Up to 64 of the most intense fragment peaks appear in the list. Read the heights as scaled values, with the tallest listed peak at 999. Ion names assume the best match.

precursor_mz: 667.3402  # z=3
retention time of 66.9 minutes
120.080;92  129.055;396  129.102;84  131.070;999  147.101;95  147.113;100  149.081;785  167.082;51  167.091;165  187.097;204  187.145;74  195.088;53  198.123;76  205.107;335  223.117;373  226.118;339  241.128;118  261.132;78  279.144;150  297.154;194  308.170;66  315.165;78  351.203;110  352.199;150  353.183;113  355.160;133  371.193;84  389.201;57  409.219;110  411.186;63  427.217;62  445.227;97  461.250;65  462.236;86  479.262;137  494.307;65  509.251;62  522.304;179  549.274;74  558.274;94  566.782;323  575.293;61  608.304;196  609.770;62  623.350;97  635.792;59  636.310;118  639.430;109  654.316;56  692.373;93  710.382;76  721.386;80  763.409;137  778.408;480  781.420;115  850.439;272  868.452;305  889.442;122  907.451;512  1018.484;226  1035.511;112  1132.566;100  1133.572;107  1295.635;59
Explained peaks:
y1 +K	147.113
y3 +GF	351.203
y4 +Q	479.262
y5 +E	608.304
y6 +I	721.386
y7 +G	778.408
y8 +E	907.451
y9 +Q	1035.511
y10 +P	1132.566
y10++	566.782
b3 +TLH	352.199
b4 +G	409.219
b5 +L	522.304
b6 +T	623.350
b7 +S	710.382
b8 +A	781.420
b9 +S	868.452
y1-H2O	129.102
y4-H2O	461.250
y4-NH3	462.236
y8-H2O	889.442
y8-H2O++	445.227
y9-NH3	1018.484
y9-H2O++	509.251
y10-NH3++	558.274
b7-H2O	692.373
b8-H2O	763.409
b9-H2O	850.439
a2	187.145
a5	494.307
HG-CO internal	167.091
HG internal	195.088
PQ-CO internal	198.123
PQ internal	226.118
LHG internal	308.170
IEQ-H2O internal	353.183
PQE internal	355.160
IEQ internal	371.193
imm F	120.080
y10 M+1	1133.572
Rank 1: TLHGLTSASPQEGIEQGFK
Match probability: 99%
Elemental formula: C87H138N24O30; Matched intensity: 56%; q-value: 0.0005; Precursor neutral mass: 1998.999 Da; Stretches of unproven order: T1-H3, G17-F18

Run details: Organism: Marchantia polymorpha. The digest was prepared with trypsin. How were the spectra acquired? On Orbitrap Exploris 480, using HCD.